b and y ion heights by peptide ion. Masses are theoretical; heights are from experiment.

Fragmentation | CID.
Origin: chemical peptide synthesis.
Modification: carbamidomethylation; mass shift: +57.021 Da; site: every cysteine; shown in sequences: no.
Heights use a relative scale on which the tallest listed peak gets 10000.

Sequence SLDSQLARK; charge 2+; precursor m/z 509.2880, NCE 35
147.113: 352 = y1
201.123: 2037 = b2
244.171: 516 = y4^2+
303.214: 1046 = y2
308.200: 164 = y5^2+
316.150: 1500 = b3
351.716: 7295 = y6^2+
374.251: 2588 = y3
403.182: 798 = b4
409.230: 4858 = y7^2+
465.772: 3406 = y8^2+
487.335: 10000 = y4
531.241: 560 = b5
615.394: 2449 = y5
644.325: 524 = b6
702.426: 4580 = y6
715.362: 391 = b7
817.453: 5464 = y7
871.463: 1727 = b8
930.537: 31 = y8

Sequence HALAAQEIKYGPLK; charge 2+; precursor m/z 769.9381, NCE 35
260.197: 186 = y2
322.187: 1500 = b3
357.250: 1039 = y3
361.185: 122 = b7^2+
393.224: 2235 = b4
414.271: 3027 = y4
464.262: 1875 = b5
474.282: 82 = y8^2+
538.311: 250 = y9^2+
563.306: 251 = b10^2+
573.830: 1063 = y10^2+
577.334: 4775 = y5
591.817: 445 = b11^2+
592.320: 2316 = b6
609.348: 776 = y11^2+
640.343: 618 = b12^2+
665.890: 5269 = y12^2+
696.885: 2367 = b13^2+
701.409: 3247 = y13^2+
705.429: 8604 = y6
721.363: 5215 = b7
818.513: 3701 = y7
834.447: 5938 = b8
947.556: 3831 = y8
962.542: 2991 = b9
1075.615: 3730 = y9
1125.605: 2642 = b10
1146.652: 7197 = y10
1182.627: 1703 = b11
1217.689: 7632 = y11
1279.679: 81 = b12
1330.773: 10000 = y12
1392.763: 349 = b13
1401.810: 1089 = y13

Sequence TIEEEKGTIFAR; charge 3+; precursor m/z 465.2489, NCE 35
175.119: 11 = y1
197.116: 46 = y3^2+
215.139: 1075 = b2
246.156: 53 = y2
253.658: 69 = y4^2+
304.182: 4 = y5^2+
332.692: 13 = y6^2+
344.182: 99 = b3
365.685: 15 = b6^2+
393.224: 346 = y3
394.195: 78 = b7^2+
396.740: 60 = y7^2+
444.719: 121 = b8^2+
461.261: 1 = y8^2+
473.224: 26 = b4
501.261: 57 = b9^2+
506.309: 129 = y4
525.783: 223 = y9^2+
590.304: 10000 = y10^2+
602.267: 53 = b5
607.356: 13 = y5
610.314: 8 = b11^2+
646.846: 670 = y11^2+
664.378: 61 = y6
730.362: 10 = b6
787.383: 25 = b7
792.473: 4 = y7
888.431: 57 = b8
921.515: 6 = y8
1001.515: 16 = b9

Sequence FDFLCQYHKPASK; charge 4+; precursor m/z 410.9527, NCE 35
147.113: 68 = y1
153.095: 10 = y3^2+
177.448: 10 = y5^3+
201.621: 171 = y4^2+
223.134: 17 = y6^3+
234.145: 117 = y2
263.103: 1670 = b2
265.668: 110 = y5^2+
277.489: 61 = y7^3+
305.182: 37 = y3
320.175: 49 = y8^3+
334.198: 256 = y6^2+
373.519: 588 = y9^3+
402.235: 1051 = y4
410.171: 4 = b3
411.213: 6 = y10^3+
415.730: 46 = y7^2+
446.210: 31 = b10^3+
460.236: 10000 = y11^3+
479.759: 473 = y8^2+
498.578: 3972 = y12^3+
498.899: 3972 = b12^3+
523.255: 185 = b4
530.330: 174 = y5
556.237: 26 = b8^2+
559.774: 1678 = y9^2+
616.316: 1697 = y10^2+
620.284: 72 = b9^2+
667.389: 38 = y6
683.286: 42 = b5
704.329: 9 = b11^2+
747.364: 4 = y12^2+
811.344: 15 = b6
830.452: 21 = y7
958.510: 1 = y8
974.408: 1 = b7
1111.467: 1 = b8

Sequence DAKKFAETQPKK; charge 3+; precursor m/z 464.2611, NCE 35
138.108: 21 = y2^2+
147.113: 2273 = y1
158.087: 21 = b3^2+
187.071: 799 = b2
222.134: 137 = b4^2+
275.208: 536 = y2
295.668: 384 = b5^2+
301.187: 1718 = y5^2+
315.166: 446 = b3
331.187: 515 = b6^2+
365.708: 615 = y6^2+
372.261: 6407 = y3
395.708: 1080 = b7^2+
401.227: 891 = y7^2+
443.261: 6239 = b4
446.232: 3280 = b8^2+
474.761: 843 = y8^2+
500.319: 1657 = y4
510.261: 2612 = b9^2+
538.809: 4389 = y9^2+
558.788: 1645 = b10^2+
590.330: 1527 = b5
601.367: 4175 = y5
602.856: 6283 = y10^2+
622.835: 10000 = b11^2+
638.375: 2238 = y11^2+
661.367: 1132 = b6
730.409: 1086 = y6
790.409: 1669 = b7
801.446: 495 = y7
891.457: 491 = b8
948.515: 419 = y8
1019.516: 3168 = b9
1116.568: 95 = b10

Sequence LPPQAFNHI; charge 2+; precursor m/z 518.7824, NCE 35
211.144: 1267 = b2
269.161: 124 = y2
301.158: 9 = y5^2+
308.197: 65 = b3
365.188: 52 = y6^2+
383.204: 219 = y3
413.714: 3923 = y7^2+
436.255: 256 = b4
453.235: 1265 = b8^2+
462.240: 10000 = y8^2+
507.293: 317 = b5
530.272: 228 = y4
601.309: 458 = y5
654.361: 193 = b6
729.368: 123 = y6
768.404: 136 = b7
826.421: 6470 = y7
905.463: 118 = b8
923.473: 130 = y8

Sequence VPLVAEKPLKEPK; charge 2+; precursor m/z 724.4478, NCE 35
244.166: 3376 = y2
310.213: 1935 = b3
356.224: 684 = y6^2+
369.231: 618 = b7^2+
373.208: 764 = y3
409.281: 1572 = b4
420.271: 447 = y7^2+
474.300: 546 = b9^2+
480.318: 2048 = b5
484.792: 57 = y8^2+
501.303: 1261 = y4
520.311: 1398 = y9^2+
538.347: 1234 = b10^2+
569.845: 3164 = y10^2+
602.869: 4395 = b11^2+
609.361: 2705 = b6
614.387: 1241 = y5
626.387: 1566 = y11^2+
651.395: 4495 = b12^2+
674.914: 10000 = y12^2+
711.440: 4631 = y6
737.456: 1949 = b7
834.508: 372 = b8
839.535: 2605 = y7
947.592: 886 = b9
968.578: 2018 = y8
1039.615: 4377 = y9
1075.687: 1732 = b10
1138.683: 1987 = y10
1204.730: 7144 = b11
1251.767: 1022 = y11
1301.783: 629 = b12

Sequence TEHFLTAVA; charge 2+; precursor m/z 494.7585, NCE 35
189.123: 318 = y2
231.098: 25 = b2
258.116: 19 = b4^2+
260.160: 179 = y3
361.208: 124 = y4
365.182: 91 = b6^2+
368.156: 38 = b3
400.701: 539 = b7^2+
444.235: 40 = y8^2+
450.235: 10000 = b8^2+
474.292: 178 = y5
515.225: 36 = b4
621.361: 39 = y6
628.309: 250 = b5
729.357: 173 = b6
758.420: 18 = y7
800.394: 915 = b7
899.462: 341 = b8

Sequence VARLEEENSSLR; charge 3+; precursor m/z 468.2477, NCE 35
164.111: 3 = b3^2+
171.113: 199 = b2
175.119: 222 = y1
188.121: 11 = y3^2+
220.653: 26 = b4^2+
231.637: 56 = y4^2+
285.174: 301 = b5^2+
288.203: 1017 = y2
288.659: 1017 = y5^2+
327.214: 331 = b3
349.695: 987 = b6^2+
353.180: 264 = y6^2+
375.235: 1860 = y3
414.217: 3618 = b7^2+
417.701: 174 = y7^2+
440.298: 276 = b4
462.267: 10000 = y4
471.238: 48 = b8^2+
482.223: 11 = y8^2+
514.754: 1145 = b9^2+
538.765: 71 = y9^2+
558.270: 433 = b10^2+
569.341: 777 = b5
576.310: 2529 = y5
614.812: 32 = b11^2+
616.815: 775 = y10^2+
652.334: 466 = y11^2+
698.383: 782 = b6
705.353: 336 = y6
827.426: 745 = b7
834.395: 125 = y7
941.469: 62 = b8
1028.501: 5 = b9